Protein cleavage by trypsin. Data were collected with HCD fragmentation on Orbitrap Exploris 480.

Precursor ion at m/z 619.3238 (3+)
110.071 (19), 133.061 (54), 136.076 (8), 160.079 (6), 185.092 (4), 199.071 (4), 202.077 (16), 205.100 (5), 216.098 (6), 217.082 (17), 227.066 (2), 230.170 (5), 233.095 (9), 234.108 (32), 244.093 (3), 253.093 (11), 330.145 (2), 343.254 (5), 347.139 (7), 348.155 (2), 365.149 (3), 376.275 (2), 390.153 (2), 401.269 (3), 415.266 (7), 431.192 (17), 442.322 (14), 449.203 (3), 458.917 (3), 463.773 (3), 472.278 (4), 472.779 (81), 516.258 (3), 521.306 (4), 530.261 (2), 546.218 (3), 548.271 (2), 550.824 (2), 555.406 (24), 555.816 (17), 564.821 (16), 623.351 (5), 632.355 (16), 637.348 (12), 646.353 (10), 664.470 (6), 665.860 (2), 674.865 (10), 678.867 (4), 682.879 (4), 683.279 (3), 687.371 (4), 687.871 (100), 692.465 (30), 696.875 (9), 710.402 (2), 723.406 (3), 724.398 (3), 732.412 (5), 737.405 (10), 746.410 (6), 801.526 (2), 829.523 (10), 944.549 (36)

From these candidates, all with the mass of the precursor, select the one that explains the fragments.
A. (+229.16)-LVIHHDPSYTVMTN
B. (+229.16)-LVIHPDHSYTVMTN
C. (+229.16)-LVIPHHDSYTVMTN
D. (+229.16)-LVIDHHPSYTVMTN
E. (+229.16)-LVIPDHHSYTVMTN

A, which is (+229.16)-LVIHHDPSYTVMTN.

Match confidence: 99%
Peak assignments: 687.871 b10-H2O++, 472.779 b6++, 133.061 y1+, 944.549 b6+, 234.108 y2+, 692.465 b4+, 555.406 b3+, 110.071 imm(H), 555.816 b8-H2O++, 217.082 y2-NH3+, 564.821 b8++, 442.322 b2+, 637.348 b9-H2O++, 253.093 int HD, 829.523 b5+, 737.405 b11-H2O++, 646.353 b9++, 696.875 b10++, 233.095 int MT, 136.076 imm(Y), 347.139 y3-H2O+, 415.266 b5++, 664.470 a4+, 746.410 b11++, 216.098 y2-H2O+, 205.100 int MT-CO, 230.170 tag ion, 343.254 b1+, 185.092 int PS, 521.306 b7++, 449.203 int PSYT, 463.773 b6-H2O++, 365.149 y3+, 330.145 int PSY-H2O, 801.526 a5+, 390.153 int HHD, 548.271 int PSYTV, 348.155 int PSY